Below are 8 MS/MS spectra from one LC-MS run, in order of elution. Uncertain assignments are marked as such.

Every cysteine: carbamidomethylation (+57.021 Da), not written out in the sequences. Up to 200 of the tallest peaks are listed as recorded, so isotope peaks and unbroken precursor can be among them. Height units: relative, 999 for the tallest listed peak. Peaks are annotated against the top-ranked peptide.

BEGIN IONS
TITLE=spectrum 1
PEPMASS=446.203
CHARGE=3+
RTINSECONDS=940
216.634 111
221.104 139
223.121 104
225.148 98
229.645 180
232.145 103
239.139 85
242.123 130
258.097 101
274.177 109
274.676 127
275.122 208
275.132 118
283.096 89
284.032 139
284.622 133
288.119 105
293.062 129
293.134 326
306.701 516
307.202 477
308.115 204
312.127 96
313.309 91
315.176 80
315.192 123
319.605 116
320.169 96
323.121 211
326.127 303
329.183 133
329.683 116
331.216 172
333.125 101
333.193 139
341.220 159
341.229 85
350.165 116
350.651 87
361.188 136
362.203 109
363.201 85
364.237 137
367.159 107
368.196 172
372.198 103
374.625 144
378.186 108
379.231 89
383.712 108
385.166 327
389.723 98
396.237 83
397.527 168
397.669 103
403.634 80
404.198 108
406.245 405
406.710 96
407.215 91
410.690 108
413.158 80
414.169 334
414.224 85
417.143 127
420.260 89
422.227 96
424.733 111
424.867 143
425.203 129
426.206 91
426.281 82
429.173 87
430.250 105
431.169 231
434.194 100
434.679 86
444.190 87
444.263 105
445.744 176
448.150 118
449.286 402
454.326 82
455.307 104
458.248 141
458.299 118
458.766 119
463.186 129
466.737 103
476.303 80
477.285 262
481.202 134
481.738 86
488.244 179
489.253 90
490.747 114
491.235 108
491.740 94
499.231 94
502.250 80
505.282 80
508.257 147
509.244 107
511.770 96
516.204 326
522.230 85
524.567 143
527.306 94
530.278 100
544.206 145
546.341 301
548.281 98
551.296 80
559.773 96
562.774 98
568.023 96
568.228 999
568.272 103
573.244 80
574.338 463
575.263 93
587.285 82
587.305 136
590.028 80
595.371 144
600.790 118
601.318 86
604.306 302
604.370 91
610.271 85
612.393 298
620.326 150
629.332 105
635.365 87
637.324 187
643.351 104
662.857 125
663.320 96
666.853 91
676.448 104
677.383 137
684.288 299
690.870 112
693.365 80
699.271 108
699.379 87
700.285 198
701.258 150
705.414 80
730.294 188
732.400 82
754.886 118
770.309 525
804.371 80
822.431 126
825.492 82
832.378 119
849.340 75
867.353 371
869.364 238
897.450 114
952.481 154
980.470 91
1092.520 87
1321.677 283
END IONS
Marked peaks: 293.134 = y2 +HH; 481.202 = y4 +GM; 568.228 = y5 +S; 284.622 = y5(2+); 699.271 = y6 +M; 770.309 = y7 +A; 867.353 = y8 +P; 1092.520 = y10 +PK; 463.186 = y4-18; 849.340 = y8-18; 406.245 = b4-64; 574.338 = b6-64; 620.326 = b6-18; 980.470 = b10-64
Likeliest peptide: M[+15.9949]PPKPAMSGMHH
Confidence: very strong
Modifications: oxidation on M1
Explained intensity: 17%
Neutral mass: 1335.587 Da

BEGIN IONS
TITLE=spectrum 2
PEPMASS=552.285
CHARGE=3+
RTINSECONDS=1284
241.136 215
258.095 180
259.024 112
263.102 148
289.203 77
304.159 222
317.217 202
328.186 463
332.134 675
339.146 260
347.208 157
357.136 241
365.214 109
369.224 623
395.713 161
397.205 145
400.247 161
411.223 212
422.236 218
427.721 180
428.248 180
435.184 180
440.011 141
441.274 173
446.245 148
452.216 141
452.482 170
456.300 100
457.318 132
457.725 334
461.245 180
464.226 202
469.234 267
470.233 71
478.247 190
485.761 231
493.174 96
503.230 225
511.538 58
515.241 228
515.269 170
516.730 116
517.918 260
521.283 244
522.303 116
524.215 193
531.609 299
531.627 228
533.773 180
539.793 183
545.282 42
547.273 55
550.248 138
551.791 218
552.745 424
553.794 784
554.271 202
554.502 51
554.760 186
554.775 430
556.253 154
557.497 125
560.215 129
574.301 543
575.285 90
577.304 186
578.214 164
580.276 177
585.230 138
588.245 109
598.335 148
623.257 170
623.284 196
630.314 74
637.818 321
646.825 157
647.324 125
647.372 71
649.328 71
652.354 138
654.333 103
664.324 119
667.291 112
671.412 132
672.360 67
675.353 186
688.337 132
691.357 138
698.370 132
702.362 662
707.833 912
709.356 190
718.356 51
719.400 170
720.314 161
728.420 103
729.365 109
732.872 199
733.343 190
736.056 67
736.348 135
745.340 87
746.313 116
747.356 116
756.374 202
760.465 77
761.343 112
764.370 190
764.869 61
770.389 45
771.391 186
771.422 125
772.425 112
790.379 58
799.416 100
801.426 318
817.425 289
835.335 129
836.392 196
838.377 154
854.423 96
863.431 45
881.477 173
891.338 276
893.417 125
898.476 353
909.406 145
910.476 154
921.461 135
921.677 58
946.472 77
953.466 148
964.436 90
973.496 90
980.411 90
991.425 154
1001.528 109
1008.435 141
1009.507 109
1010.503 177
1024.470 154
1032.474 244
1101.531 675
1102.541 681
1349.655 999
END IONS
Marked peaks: 574.301 = y5; 702.362 = y6 +Q; 801.426 = y7 +V; 428.248 = b4; 575.285 = b5 +M[+15.9949]; 854.423 = b8 +AAH; 427.721 = b8(2+); 921.461 = y8-17; 461.245 = y8-17(2+); 411.223 = b4-17; 836.392 = b8-18
Likeliest peptide: KLGEM[+15.9949]AAHVQAAEQR
Confidence: strong
Modifications: oxidation on M5
Explained intensity: 10%
Neutral mass: 1653.833 Da

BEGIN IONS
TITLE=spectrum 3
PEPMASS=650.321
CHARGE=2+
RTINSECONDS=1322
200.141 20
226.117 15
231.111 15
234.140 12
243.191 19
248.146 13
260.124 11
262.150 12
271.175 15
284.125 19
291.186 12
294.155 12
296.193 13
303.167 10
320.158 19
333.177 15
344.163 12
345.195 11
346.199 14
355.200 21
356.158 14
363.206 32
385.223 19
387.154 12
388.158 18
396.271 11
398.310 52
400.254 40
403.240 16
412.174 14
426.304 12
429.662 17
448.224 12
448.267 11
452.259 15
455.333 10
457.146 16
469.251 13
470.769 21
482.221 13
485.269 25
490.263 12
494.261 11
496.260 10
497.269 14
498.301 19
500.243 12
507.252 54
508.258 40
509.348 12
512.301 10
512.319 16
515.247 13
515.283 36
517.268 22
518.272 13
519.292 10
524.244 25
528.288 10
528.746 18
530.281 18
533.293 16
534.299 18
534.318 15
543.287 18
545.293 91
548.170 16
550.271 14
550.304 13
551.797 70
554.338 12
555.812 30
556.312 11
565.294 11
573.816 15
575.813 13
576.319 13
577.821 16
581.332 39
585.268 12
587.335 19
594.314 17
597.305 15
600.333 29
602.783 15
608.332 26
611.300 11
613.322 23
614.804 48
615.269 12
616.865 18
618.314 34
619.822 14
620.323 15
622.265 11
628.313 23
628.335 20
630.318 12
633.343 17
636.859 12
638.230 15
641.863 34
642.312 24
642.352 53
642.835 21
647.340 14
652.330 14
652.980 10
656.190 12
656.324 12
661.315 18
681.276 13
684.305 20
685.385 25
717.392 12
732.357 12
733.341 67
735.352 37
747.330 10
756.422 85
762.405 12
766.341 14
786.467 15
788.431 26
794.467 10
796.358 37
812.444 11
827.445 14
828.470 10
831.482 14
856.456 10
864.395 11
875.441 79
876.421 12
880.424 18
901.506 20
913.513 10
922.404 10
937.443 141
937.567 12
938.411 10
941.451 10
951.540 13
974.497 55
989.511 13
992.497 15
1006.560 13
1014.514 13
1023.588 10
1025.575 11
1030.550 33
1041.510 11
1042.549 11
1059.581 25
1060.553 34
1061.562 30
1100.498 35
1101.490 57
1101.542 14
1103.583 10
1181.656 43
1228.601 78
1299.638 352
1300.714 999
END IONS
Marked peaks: 517.268 = y4; 733.341 = y6 +TD; 880.424 = y7 +F; 937.443 = y8 +G; 1100.498 = y9 +Y; 1228.601 = y10 +K; 614.804 = y10(2+); 200.141 = b2 +AK; 363.206 = b3 +Y; 385.223 = y3-17; 500.243 = y4-17; 615.269 = y5-17; 345.195 = b3-18; 550.271 = b5-17; 766.341 = b7-17; 1299.638 = precursor; 518.272 = y4+i
Likeliest peptide: AKYGFTDDQVR
Confidence: strong
Modifications: none
Explained intensity: 19%
Neutral mass: 1298.627 Da

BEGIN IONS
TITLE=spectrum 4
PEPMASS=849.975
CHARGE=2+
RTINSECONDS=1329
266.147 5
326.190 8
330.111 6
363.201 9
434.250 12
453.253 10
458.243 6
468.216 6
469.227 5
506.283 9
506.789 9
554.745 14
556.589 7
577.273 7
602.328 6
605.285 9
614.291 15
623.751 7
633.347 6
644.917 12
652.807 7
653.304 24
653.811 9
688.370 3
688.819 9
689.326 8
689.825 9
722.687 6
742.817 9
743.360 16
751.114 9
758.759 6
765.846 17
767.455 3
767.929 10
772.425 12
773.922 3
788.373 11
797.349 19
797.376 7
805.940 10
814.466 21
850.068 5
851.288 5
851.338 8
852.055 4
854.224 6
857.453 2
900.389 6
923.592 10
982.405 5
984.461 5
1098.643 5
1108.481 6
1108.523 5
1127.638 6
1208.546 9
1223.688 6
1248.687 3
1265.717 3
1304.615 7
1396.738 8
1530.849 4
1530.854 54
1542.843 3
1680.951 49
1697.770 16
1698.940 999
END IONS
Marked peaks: 1265.717 = y13; 633.347 = y13(2+); 1530.854 = y16 +PPA; 814.466 = y17(2+) +P; 266.147 = b3 +APP; 363.201 = b4 +P; 602.328 = b7 +APA; 1248.687 = y13-17; 805.940 = y17-17(2+); 1698.940 = precursor
Likeliest peptide: APPPAPAGGAAIATRPQR
Confidence: weak
Neutral mass: 1697.935 Da

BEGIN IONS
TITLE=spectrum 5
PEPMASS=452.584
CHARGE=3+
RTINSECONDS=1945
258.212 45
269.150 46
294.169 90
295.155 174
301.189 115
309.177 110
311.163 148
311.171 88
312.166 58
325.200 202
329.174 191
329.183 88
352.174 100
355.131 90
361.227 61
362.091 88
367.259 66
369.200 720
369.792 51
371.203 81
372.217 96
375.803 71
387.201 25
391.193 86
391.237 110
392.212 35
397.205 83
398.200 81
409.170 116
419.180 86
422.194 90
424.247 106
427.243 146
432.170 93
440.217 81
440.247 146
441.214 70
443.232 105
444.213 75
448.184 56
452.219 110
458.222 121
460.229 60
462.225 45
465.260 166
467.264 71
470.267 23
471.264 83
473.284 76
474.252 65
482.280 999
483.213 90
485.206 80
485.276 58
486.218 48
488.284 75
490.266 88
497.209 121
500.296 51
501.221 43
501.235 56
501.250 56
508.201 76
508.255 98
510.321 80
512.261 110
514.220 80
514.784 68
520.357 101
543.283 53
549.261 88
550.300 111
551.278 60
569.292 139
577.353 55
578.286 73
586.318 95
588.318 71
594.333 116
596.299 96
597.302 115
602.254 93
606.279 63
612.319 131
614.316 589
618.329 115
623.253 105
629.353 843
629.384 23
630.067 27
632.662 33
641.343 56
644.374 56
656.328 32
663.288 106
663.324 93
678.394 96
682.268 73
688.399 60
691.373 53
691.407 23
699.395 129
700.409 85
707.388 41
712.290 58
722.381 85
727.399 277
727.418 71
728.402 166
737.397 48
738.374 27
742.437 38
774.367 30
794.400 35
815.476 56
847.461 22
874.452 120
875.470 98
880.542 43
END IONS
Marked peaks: 369.200 = y3 +GHR; 482.280 = y4 +L; 629.353 = y5 +F; 742.437 = y6 +I; 329.183 = b3 +KEA; 444.213 = b4 +D; 501.235 = b5 +G; 614.316 = b6 +L; 727.399 = b7 +I; 294.169 = y2-18; 295.155 = y2-17; 352.174 = y3-17; 465.260 = y4-17; 311.171 = b3-18; 596.299 = b6-18; 485.276 = b9-18(2+); 301.189 = a3; 586.318 = a6; 728.402 = b7+i
Likeliest peptide: KEADGLIFLGHR
Confidence: very strong
Modifications: none
Explained intensity: 38%
Neutral mass: 1354.730 Da

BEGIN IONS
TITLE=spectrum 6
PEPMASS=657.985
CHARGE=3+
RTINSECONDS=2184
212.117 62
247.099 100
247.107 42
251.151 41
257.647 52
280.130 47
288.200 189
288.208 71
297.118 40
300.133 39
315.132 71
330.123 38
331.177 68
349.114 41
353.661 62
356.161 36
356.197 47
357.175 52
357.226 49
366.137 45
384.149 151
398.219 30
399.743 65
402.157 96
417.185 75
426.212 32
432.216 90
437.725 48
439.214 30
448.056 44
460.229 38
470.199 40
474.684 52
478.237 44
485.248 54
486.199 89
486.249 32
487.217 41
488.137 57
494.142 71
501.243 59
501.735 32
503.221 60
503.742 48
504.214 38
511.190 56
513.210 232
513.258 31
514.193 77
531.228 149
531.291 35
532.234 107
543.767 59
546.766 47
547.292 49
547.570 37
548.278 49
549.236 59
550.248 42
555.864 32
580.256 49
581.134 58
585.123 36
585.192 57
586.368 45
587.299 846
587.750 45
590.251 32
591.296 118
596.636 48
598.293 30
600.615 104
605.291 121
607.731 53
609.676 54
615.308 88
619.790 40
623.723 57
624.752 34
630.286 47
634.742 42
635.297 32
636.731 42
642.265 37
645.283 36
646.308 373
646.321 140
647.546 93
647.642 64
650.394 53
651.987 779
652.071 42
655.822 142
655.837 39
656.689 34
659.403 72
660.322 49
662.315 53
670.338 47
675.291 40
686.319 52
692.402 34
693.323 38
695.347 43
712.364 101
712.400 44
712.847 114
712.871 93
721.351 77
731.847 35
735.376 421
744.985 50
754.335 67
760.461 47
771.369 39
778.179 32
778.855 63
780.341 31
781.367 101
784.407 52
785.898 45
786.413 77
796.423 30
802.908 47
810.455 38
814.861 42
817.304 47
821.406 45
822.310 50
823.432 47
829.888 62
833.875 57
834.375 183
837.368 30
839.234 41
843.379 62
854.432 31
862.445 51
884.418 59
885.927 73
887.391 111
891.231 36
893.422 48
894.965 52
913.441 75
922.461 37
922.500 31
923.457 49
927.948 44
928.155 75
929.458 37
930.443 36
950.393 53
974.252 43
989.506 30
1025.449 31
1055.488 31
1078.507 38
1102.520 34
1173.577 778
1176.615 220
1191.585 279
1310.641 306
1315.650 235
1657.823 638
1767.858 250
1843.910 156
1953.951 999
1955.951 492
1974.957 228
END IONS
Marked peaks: 288.200 = y2 +LR; 531.291 = y4 +QD; 735.376 = y6 +FG; 929.458 = y8 +GH; 1173.577 = y10 +PF; 587.299 = y10(2+); 1310.641 = y11 +H; 655.822 = y11(2+); 712.364 = y12(2+) +I; 785.898 = y13(2+) +F; 1657.823 = y14 +S; 315.132 = b3 +EGQ; 402.157 = b4 +S; 549.236 = b5 +F; 662.315 = b6 +I; 854.432 = y7-18; 1767.858 = y15-18; 913.441 = y16-17(2+); 297.118 = b3-18; 384.149 = b4-18; 531.228 = b5-18; 645.283 = b6-17; 781.367 = b7-18; 833.875 = b15-18(2+); 834.375 = b15-17(2+); 651.987 = precursor-18(3+); 251.151 = internal-IH; 357.175 = internal-QDL; 398.219 = internal-FIH; 485.248 = internal-SFIH; 486.249 = internal-SFIH+i; 532.234 = b5-18+i; 712.871 = y12(2+)+i
Likeliest peptide: EGQSFIHPFGHFGQDLR
Confidence: strong
Modifications: none
Explained intensity: 38%
Neutral mass: 1970.933 Da

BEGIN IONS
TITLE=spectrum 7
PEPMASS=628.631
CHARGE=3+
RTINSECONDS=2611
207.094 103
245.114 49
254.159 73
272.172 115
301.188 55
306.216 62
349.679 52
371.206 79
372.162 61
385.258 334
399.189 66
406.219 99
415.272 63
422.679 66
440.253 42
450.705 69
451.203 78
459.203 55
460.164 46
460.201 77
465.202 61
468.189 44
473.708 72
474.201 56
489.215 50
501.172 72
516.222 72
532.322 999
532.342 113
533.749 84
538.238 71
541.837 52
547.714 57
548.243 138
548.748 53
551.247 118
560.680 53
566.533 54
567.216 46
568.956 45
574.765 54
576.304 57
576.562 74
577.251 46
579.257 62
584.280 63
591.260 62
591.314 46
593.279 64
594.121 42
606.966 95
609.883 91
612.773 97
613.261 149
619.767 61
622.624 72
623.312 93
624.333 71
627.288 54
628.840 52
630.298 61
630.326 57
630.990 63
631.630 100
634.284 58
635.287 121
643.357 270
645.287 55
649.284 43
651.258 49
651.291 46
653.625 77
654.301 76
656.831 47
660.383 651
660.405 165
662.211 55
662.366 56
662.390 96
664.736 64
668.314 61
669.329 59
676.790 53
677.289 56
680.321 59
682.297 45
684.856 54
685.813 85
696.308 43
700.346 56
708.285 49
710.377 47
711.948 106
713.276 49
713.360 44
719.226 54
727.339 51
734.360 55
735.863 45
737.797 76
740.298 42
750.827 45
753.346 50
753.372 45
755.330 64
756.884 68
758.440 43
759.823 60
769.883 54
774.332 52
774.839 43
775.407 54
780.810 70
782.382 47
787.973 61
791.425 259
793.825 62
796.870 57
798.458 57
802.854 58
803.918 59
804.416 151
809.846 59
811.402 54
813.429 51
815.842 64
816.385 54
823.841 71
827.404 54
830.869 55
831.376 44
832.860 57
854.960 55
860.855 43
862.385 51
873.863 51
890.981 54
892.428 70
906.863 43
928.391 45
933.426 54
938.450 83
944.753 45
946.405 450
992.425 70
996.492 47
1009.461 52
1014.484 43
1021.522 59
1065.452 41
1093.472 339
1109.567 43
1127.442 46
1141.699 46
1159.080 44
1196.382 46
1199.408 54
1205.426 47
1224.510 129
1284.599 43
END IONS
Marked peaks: 272.172 = y2 +PR; 385.258 = y3 +I; 532.322 = y4 +F; 660.383 = y5 +Q; 791.425 = y6 +M; 713.360 = y12(2+); 459.203 = b4; 946.405 = b9; 473.708 = b9(2+); 1093.472 = b10 +F; 1224.510 = b11 +M; 676.790 = b12(2+) +Q; 643.357 = y5-17; 538.238 = b5-18; 928.391 = b9-18; 622.624 = precursor-18(3+); 635.287 = internal-PADFGF; 677.289 = b12(2+)+i
Likeliest peptide: TYGHPADFGFMQFIPR
Confidence: strong
Modifications: none
Explained intensity: 32%
Neutral mass: 1882.871 Da

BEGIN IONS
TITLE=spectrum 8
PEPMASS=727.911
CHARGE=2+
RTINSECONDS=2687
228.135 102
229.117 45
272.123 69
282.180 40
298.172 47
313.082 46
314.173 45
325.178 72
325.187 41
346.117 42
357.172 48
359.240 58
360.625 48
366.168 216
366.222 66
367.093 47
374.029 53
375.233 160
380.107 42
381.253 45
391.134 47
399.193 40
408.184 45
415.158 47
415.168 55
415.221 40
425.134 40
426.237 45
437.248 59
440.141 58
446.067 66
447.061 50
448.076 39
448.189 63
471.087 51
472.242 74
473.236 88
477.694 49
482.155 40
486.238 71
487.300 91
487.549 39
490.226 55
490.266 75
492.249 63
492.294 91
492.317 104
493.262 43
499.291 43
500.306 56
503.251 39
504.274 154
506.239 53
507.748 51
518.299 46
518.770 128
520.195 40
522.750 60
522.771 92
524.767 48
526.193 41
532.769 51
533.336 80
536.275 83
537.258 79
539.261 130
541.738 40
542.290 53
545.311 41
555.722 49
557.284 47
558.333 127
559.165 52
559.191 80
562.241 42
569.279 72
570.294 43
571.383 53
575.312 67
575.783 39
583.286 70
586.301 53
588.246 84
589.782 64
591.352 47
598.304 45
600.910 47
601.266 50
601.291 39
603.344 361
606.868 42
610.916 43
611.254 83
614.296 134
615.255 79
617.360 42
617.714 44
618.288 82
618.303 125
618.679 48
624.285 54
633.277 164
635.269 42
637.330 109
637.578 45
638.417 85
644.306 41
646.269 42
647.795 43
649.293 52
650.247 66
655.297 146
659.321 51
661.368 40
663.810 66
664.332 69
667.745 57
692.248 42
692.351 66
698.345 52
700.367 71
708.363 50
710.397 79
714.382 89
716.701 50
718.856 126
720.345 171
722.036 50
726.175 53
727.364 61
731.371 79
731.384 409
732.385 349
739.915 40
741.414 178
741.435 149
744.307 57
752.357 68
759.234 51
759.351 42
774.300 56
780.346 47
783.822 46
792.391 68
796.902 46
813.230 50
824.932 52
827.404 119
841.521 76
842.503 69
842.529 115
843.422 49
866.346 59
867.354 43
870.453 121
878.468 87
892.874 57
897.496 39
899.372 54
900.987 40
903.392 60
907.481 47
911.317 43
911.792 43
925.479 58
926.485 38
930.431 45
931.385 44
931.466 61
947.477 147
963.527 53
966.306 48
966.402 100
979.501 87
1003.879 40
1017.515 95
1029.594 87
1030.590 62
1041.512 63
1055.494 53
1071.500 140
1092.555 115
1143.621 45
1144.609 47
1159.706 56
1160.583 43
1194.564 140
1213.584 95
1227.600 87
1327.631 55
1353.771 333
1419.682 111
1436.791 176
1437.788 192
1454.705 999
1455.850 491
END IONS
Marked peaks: 359.240 = y3 +ALR; 487.300 = y4 +Q; 558.333 = y5 +A; 841.521 = y8 +LGL; 1029.594 = y10 +GM; 1143.621 = y11 +N; 1353.771 = y13 +PL; 426.237 = b4; 614.296 = b6 +GM; 897.496 = b9 +LGL; 586.301 = a6; 1030.590 = y10+i
Likeliest peptide: TPLNGMLGLAQALR
Confidence: strong
Modifications: none
Explained intensity: 7%
Neutral mass: 1453.807 Da

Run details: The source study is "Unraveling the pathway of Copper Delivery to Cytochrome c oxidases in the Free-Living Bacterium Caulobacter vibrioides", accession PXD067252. The sample was obtained from Caulobacter vibrioides NA1000. Conditions of this sample: strain: NA1000; material: whole cells. The digesting enzyme was trypsin. Spectrometer: timsTOF Pro.